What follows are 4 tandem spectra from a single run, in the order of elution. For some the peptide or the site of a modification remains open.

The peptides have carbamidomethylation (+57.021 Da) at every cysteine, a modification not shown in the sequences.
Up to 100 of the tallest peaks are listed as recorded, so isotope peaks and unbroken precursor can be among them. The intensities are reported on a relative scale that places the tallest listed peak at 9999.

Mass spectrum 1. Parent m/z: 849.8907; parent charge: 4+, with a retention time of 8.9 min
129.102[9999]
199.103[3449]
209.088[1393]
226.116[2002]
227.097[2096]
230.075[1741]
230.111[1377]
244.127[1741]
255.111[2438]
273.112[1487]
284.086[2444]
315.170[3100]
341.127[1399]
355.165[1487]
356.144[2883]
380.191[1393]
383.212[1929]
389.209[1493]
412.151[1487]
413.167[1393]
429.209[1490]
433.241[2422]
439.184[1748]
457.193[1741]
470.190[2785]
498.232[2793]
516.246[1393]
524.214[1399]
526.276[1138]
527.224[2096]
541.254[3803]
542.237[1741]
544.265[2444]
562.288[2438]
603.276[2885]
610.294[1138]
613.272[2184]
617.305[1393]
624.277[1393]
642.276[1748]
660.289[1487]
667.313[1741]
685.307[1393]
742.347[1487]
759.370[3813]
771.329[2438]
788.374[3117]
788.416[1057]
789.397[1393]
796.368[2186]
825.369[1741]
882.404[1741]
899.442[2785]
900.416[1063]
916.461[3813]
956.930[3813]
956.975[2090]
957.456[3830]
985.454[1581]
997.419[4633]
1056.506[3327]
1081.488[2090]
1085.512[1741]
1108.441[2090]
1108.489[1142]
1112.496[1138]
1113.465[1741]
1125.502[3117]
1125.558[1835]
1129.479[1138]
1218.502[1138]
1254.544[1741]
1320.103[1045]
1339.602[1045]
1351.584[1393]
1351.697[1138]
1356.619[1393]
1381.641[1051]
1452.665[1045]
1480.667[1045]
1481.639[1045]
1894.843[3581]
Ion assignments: no ion series assigned
Plausible peptides: no confident match

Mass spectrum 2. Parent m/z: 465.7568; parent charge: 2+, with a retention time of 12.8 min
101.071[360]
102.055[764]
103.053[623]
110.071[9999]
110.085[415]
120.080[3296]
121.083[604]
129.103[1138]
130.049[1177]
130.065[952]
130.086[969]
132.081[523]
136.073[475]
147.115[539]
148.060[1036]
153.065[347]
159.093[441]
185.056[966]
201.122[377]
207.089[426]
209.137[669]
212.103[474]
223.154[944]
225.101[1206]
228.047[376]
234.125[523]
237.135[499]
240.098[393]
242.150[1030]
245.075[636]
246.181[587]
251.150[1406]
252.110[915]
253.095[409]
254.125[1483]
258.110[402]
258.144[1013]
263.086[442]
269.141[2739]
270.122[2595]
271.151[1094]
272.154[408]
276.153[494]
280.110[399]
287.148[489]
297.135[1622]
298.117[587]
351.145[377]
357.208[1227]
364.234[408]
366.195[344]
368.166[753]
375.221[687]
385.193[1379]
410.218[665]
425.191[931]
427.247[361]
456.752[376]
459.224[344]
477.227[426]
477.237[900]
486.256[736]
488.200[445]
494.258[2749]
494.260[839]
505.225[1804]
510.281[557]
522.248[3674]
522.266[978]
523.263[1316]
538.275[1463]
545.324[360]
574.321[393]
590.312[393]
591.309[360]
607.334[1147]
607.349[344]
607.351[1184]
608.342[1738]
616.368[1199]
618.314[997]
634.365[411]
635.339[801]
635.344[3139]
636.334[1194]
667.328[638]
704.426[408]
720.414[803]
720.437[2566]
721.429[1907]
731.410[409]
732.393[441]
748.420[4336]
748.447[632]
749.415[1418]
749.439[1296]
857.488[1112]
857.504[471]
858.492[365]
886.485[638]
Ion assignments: y2 +EK 276.153, y3 +V 375.221, y5 +GL 545.324, y6 +A 616.368, y1-H2O 129.103, y1-NH3 130.086, y2-H2O 258.144, y3-H2O 357.208, b2-H2O 297.135, b2-NH3 298.117, b3-H2O 368.166, b4-H2O 425.191, b5-H2O 538.275, a1 101.071, a2 287.148, parent-H2O++ 456.752, Imm-E 102.055, Imm-W 159.093
Plausible peptides: {"QWAGLVEK": 0.85}
Precursor error: +2.1 ppm | Intensity explained: 14% | Order not shown by the fragments: Q1-W2, G4-L5, E7-K8

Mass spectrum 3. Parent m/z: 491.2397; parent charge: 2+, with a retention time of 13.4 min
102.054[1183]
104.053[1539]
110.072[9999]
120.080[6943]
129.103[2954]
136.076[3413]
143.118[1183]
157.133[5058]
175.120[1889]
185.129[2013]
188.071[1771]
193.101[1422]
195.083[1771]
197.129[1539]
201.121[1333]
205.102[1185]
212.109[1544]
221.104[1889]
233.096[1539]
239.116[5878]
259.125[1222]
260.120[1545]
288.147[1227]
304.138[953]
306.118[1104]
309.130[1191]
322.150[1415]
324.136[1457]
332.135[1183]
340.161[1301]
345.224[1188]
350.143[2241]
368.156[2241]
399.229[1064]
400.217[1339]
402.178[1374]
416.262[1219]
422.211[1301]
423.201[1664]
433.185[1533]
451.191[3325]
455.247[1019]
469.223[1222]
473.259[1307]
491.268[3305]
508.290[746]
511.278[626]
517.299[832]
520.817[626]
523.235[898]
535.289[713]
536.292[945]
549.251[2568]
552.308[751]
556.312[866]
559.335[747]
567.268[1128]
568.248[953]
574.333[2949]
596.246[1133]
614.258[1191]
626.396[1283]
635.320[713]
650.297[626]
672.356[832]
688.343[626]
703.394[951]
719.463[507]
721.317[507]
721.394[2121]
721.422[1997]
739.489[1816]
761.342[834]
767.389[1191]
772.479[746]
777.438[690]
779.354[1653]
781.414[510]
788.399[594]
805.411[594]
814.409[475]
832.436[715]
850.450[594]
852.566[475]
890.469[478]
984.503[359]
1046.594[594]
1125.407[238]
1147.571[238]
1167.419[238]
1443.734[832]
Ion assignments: y1 +R 175.120, y3 +GL 345.224, y4 +A 416.262, y5 +T 517.299, y6 +G 574.333, y7 +F 721.394, y8 +E 850.450, y4-NH3 399.229, y6-H2O 556.312, y7-H2O 703.394, y8-H2O 832.436, a2 233.096, Imm-E 102.054, Imm-M 104.053, Imm-F 120.080
Plausible peptides: {"MEFGTAGLR": 0.90}
Precursor error: -10.3 ppm | Intensity explained: 19% | Order not shown by the fragments: G7-L8

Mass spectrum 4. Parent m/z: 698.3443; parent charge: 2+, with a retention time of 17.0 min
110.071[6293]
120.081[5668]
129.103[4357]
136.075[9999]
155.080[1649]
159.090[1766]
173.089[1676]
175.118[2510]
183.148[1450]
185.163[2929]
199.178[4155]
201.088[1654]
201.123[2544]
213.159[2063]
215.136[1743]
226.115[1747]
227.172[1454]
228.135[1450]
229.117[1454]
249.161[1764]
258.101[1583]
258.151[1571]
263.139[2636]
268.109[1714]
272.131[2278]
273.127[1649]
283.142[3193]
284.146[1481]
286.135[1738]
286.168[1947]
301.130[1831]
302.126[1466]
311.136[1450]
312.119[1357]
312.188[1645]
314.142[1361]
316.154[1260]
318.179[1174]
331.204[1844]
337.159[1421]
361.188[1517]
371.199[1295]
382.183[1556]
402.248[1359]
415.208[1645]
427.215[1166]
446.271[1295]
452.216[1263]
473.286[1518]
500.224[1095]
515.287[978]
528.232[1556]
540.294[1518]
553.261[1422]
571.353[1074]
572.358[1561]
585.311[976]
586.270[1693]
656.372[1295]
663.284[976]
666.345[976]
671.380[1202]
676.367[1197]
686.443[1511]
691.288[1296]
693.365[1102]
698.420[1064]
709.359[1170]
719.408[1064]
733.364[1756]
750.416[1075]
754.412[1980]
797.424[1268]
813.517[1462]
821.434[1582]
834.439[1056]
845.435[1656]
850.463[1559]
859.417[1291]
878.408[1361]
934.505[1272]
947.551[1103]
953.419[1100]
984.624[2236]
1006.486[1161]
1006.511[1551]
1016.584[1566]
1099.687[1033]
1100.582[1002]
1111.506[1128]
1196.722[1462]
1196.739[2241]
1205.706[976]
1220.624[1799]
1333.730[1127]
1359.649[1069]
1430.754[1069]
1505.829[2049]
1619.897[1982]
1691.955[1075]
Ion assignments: no ion series assigned
Plausible peptides: unassigned

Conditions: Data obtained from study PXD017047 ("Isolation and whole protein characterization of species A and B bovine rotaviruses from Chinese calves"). The sample derives from Bos taurus. Protease: trypsin. The instrument in this experiment was TripleTOF 5600.